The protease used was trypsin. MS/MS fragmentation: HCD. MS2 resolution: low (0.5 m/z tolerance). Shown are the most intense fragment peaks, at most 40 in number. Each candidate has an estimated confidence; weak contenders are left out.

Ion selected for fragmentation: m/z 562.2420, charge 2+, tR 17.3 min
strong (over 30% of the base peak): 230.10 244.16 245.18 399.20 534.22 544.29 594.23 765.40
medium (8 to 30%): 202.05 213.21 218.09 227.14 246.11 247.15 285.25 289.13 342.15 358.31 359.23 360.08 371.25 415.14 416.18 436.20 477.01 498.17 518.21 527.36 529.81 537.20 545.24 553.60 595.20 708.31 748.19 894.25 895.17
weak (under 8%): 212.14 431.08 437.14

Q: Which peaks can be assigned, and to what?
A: 202.05 a2 | 212.14 b2-H2O | 213.21 b2-NH3 | 230.10 b2 | 289.13 y2 | 342.15 b3-NH3 | 359.23 b3 | 399.20 b4-NH3 | 436.20 y3 | 437.14 y3 isotope | 537.20 y4 | 594.23 y5 | 595.20 y5 isotope | 708.31 y6 | 765.40 y7 | 894.25 y8 | 895.17 y8 isotope

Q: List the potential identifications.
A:
  DNEGNGTFNR | 99%

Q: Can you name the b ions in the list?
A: b2 and b3.

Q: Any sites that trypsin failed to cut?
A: No missed sites.

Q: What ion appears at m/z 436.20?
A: The annotation at m/z 436.20 is y3, which stands for the last 3 residues (FNR), charge 1+.